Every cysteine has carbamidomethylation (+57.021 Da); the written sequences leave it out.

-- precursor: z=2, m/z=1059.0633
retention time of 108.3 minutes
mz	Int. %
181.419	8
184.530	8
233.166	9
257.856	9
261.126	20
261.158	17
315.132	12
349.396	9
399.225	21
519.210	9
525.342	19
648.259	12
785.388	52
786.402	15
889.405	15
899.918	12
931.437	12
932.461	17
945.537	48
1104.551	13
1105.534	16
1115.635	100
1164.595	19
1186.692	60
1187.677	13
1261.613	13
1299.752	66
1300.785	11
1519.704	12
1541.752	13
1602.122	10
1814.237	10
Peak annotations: 945.537 = y11 | 1115.635 = y13 | 1186.692 = y14 | 1299.752 = y15 | 261.126 = b2 | 519.210 = b4 | 648.259 = b5 | 931.437 = b8
Peptide call: LM(ox)EEEGILAGISSGAAVAAALK (0.90)
PTMs: oxidation on M2 | Chemical formula: C91H157N23O32S | Precursor mass error: +1.6 ppm | Bonds covered: 7 of 21 | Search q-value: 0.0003 | Protein: Cysteine synthase A (cysK, P0ABK6) | Organism: Escherichia coli | Order not fixed by the main ion series: L1-M2, G6-I7, G10-I11, S12-K22

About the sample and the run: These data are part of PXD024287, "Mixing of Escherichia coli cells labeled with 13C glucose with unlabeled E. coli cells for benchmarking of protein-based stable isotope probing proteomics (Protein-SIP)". Sampled organism(s): Escherichia coli. SDT lysis at 95 °C, FASP tryptic digestion; 400 ng peptides on a C18 precolumn and 50 cm PepMap C18 EASY-Spray column, 140 min gradient, Q Exactive Plus, MS1 resolution 70,000. Sample conditions: strain: K-12; material: cell pellet; medium: M9 minimal medium with glucose. Proteins were digested with trypsin. Instrument used: Q Exactive Plus. Fragmentation used: HCD.